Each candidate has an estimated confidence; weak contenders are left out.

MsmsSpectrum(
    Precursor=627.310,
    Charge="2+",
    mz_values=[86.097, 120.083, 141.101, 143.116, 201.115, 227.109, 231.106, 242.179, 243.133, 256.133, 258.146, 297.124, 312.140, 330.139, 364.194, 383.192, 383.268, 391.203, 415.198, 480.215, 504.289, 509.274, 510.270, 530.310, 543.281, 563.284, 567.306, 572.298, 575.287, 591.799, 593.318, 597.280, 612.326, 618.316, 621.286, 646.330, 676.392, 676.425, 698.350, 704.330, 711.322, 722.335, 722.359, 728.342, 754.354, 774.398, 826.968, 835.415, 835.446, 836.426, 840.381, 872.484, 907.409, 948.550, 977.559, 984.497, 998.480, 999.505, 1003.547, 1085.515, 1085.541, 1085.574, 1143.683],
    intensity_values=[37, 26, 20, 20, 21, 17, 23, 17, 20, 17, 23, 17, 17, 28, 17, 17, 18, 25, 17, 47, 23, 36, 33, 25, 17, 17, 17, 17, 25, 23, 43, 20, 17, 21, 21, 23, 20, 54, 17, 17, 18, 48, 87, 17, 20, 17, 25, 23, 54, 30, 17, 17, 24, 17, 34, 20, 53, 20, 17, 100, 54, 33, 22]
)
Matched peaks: 480.215 (y4); 593.318 (y5 +I); 722.359 (y6 +E); 835.446 (y7 +L); 998.480 (y8 +Y); 1085.541 (y9 +S); 543.281 (y9^2); 591.799 (y10^2 +P); 256.133 (b3 +APS); 774.398 (b7); 575.287 (y5-H2O); 704.330 (y6-H2O); 141.101 (a2); 618.316 (precursor-H2O^2); 86.097 (immonium L/I)
ID: APSYLEISSMR (99%)
Chemical formula: C54H88N14O18S; Calculated monoisotopic mass: 1252.6122 Da; Matched intensity: 31%; Bonds covered: 7 of 10; Protein match: General transcription factor II-I (GTF2I, P78347); Location: 917-927; Species: Homo sapiens; Neutral mass: 1252.605 Da; Stretches of unproven order: S8-R11

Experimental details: The material is from Homo sapiens. Sample conditions: strain: 201B7 induced pluripotent stem cell line (passage 32); material: cell lysate tryptic digest. The protease used was trypsin. Instrument: TripleTOF 5600.